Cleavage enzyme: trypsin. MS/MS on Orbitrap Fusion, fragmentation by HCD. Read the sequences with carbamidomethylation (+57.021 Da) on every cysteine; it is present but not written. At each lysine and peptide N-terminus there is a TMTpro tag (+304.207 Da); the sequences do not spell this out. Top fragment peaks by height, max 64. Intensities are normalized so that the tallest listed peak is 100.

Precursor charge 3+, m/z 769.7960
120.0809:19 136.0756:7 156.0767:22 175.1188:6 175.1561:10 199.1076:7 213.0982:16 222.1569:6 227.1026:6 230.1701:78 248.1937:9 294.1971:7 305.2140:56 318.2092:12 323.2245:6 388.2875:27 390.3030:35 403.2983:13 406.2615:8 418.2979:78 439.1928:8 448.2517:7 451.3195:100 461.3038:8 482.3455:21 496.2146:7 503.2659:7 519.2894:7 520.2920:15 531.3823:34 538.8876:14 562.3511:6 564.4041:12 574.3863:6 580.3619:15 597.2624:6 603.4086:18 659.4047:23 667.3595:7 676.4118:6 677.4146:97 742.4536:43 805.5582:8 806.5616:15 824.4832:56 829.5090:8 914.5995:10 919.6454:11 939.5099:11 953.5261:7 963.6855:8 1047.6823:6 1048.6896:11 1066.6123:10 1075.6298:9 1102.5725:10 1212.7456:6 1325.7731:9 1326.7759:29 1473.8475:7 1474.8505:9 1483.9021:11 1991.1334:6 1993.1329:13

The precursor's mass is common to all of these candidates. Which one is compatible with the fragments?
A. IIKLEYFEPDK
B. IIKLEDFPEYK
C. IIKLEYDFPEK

The answer is C.

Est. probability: 99%
Fragment ions: immonium F at 120.08, immonium Y at 136.08, int(PE-28) at 199.11, int(PE) at 227.10, whole tag at 305.21, a1 at 390.30, b1 at 418.30, y1 at 451.32, b3^2 at 482.35, b2 at 531.38, b4^2 at 538.89, y2-18 at 562.35, y2 at 580.36, b5^2 at 603.41, y3-18 at 659.40, y3 at 677.41, b7^2 at 742.45, y4 at 824.48, y5 at 939.51, b3 at 963.69, y6 at 1102.57, b7 at 1483.90